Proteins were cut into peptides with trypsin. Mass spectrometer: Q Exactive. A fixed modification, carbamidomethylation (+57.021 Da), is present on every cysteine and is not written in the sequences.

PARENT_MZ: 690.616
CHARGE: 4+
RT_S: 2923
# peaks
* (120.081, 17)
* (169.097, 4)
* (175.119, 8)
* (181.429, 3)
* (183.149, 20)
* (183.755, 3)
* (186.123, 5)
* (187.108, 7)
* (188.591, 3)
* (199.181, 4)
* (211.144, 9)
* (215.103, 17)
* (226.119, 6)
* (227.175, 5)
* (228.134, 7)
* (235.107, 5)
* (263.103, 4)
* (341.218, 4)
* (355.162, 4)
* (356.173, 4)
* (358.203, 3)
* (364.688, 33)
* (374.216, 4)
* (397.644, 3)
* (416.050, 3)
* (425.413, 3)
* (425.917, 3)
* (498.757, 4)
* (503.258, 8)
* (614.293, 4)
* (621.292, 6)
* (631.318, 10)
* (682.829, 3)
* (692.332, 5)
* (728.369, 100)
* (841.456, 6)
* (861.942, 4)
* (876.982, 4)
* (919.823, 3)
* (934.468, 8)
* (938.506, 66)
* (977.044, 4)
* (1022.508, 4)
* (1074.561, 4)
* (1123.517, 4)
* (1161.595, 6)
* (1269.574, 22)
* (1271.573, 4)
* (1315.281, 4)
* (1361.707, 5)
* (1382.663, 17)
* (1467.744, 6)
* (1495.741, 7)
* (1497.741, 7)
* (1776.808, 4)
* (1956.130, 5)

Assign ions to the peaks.
- y(6), 728.37
- y(8), 938.51
- y(6)++, 364.69
- b(11), 1269.57
- internal PI-CO, 183.15
- imm F, 120.08
- b(2), 215.10
- b(12), 1382.66
- y(5), 631.32
- internal PI, 211.14
- y(4), 503.26
- y(1), 175.12
- b(13), 1495.74
- internal LN, 228.13
- a(2), 187.11
- y(7), 841.46
- a(13), 1467.74
- internal PQ, 226.12
- internal IL, 227.18
- internal FS, 235.11
- y(3), 374.22
- internal LLN, 341.22
- y(15)++, 876.98
- y(6)-NH3++, 356.17
- y(5)-NH3, 614.29
- internal DF, 263.10
- internal IL-CO, 199.18
- b(15)++, 861.94
- internal PQE, 355.16
- b(12)-H2O++, 682.83

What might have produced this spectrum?
1) VDFSLSSDRDFILLNVPIPQEQAR - 99%